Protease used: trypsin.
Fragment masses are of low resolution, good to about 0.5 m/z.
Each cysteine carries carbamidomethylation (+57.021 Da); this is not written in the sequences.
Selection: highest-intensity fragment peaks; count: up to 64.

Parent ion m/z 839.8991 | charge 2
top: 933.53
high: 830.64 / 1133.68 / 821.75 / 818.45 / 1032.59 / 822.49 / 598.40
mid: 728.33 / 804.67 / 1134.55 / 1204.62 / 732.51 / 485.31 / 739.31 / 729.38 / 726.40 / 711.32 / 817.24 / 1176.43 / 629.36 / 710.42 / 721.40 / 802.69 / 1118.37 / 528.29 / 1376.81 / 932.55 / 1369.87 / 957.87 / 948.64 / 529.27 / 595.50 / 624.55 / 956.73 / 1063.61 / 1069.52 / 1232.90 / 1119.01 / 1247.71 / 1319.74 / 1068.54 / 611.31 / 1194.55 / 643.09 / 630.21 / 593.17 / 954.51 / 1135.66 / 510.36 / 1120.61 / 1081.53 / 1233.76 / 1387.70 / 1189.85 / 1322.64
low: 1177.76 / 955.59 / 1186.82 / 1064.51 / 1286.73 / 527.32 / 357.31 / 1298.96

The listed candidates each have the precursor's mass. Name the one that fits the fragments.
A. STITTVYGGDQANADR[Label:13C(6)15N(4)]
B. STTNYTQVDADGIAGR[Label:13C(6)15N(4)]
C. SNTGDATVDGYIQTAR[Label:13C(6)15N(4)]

Choice C (SNTGDATVDGYIQTAR[Label:13C(6)15N(4)]). b and y ions matched to peaks: 2 for A, 2 for B and 14 for C.

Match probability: 99%
Peak assignments: 357.31 y3, 485.31 y4, 598.40 y5, 818.45 y7, 933.53 y8, 1032.59 y9, 1133.68 y10, 1204.62 y11, 1319.74 y12, 1376.81 y13, 739.31 y14++, 1081.53 b11, 1194.55 b12, 1322.64 b13, 528.29 b6-H2O, 629.36 b7-H2O, 728.33 b8-H2O, 1063.61 b11-H2O, 830.64 parent-H2O++, 1134.55 y10 M+1